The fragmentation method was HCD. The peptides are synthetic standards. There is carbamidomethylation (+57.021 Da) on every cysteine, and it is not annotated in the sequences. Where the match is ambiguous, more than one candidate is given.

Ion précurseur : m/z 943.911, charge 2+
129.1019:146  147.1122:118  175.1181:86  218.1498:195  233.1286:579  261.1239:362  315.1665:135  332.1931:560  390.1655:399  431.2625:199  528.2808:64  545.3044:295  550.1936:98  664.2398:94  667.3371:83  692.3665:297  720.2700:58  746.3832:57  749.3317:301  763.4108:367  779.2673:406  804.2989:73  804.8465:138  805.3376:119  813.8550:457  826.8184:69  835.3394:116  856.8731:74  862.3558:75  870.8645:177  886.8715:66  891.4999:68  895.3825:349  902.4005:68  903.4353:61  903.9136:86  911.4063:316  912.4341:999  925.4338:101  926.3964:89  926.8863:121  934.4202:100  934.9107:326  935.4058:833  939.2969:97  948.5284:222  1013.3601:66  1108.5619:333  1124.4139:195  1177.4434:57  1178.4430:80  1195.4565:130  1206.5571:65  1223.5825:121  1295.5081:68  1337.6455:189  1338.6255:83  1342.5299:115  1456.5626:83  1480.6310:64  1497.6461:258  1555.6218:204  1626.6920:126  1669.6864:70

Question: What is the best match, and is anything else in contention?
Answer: PYECNDCGKAFNVNAK, probability 99%

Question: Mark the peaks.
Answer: y1-18 at 129.10, y1 at 147.11, y2 at 218.15, a2 at 233.13, b2 at 261.12, y3-17 at 315.17, y3 at 332.19, b3 at 390.17, y4 at 431.26, y5-17 at 528.28, y5 at 545.30, b4 at 550.19, b5 at 664.24, y6 at 692.37, b12-17^2 at 720.27, y7-17 at 746.38, y13^2 at 749.33, y7 at 763.41, b6 at 779.27, y14-18^2 at 804.85, y14-17^2 at 805.34, y14^2 at 813.86, b14-17^2 at 826.82, b14^2 at 835.34, b15-17^2 at 862.36, b15^2 at 870.86, y15-17^2 at 886.87, y8 at 891.50, y15^2 at 895.38, p-18^2 at 934.91, p-17^2 at 935.41, b7 at 939.30, y9 at 948.53, y10 at 1108.56, b9 at 1124.41, b10-18 at 1177.44, b10-18+i at 1178.44, b10 at 1195.46, y11-17 at 1206.56, y11 at 1223.58, b11 at 1342.53, b12 at 1456.56, y13-17 at 1480.63, y13 at 1497.65, b13 at 1555.62, y14 at 1626.69, b14 at 1669.69

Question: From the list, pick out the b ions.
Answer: b2, b3, b4, b5, b6, b7, b9, b10, b11, b12, b13, b14 and b15.

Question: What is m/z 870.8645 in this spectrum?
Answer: m/z 870.8645 represents b15^2, namely the first 15 residues (PYECNDCGKAFNVNA), charge 2+.

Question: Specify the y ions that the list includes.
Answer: y1, y2, y3, y4, y5, y6, y7, y8, y9, y10, y11, y13, y14 and y15.